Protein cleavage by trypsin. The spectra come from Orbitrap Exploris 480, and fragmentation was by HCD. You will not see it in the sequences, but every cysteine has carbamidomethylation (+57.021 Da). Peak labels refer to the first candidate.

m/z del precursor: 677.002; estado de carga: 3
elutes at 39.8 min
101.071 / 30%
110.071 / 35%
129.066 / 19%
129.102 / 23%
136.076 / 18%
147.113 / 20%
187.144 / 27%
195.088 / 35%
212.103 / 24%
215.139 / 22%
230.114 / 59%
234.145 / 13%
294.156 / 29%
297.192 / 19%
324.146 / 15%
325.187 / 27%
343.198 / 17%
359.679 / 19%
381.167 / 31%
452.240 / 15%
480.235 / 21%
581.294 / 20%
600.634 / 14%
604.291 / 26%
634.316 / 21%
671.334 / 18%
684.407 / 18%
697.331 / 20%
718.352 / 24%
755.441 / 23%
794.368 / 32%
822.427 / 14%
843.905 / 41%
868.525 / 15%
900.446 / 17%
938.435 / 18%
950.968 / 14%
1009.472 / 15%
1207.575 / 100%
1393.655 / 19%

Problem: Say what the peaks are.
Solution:
101.071 a2
110.071 immonium H
129.066 b2
129.102 y1-H2O
136.076 immonium Y
147.113 y1
187.144 int. TI-CO
195.088 int. GH
212.103 b3-H2O
215.139 int. TI
230.114 b3
234.145 y2
294.156 int. VGH
324.146 int. HW
325.187 b4-H2O
343.198 b4
359.679 y6^2
381.167 int. GHW
480.235 int. VGHW
581.294 y5
600.634 y16^3
604.291 y11^2
634.316 y17^3
697.331 y12^2
718.352 y6
794.368 y14^2
822.427 b8
843.905 y15^2
900.446 y16^2
938.435 y8
950.968 y17^2
1009.472 y9
1207.575 y11
1393.655 y12

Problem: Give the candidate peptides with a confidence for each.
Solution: GATIVGHWPTAGYHFEASK (firm)